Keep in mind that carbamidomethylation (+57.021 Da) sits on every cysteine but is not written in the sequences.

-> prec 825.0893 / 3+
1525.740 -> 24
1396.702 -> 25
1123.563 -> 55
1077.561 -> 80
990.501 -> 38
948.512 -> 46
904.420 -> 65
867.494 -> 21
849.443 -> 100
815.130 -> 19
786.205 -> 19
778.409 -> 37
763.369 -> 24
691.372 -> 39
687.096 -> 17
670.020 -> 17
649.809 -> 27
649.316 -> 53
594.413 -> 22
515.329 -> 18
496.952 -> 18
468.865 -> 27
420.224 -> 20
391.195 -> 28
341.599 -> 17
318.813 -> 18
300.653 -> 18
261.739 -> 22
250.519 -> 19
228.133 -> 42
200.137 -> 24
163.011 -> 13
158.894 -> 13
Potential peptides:
1) K(fo)AYWQVHLDQVEVASGLTLCK, probability 35%
Measured neutral mass: 2472.246 Da
Fragment assignments:
ion	m/z
y3	420.22
y6	691.37
y7	778.41
y8	849.44
y9	948.51
y10	1077.56
y19(2+)	1123.56
b2	228.13
b3	391.20
b10(2+)	649.32
b11	1396.70
b12	1525.74
b12(2+)	763.37
a2	200.14

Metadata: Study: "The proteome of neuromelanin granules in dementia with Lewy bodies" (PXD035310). Species: Homo sapiens. The sample was digested using trypsin. The spectra come from Orbitrap Fusion Lumos, and fragmentation was by HCD.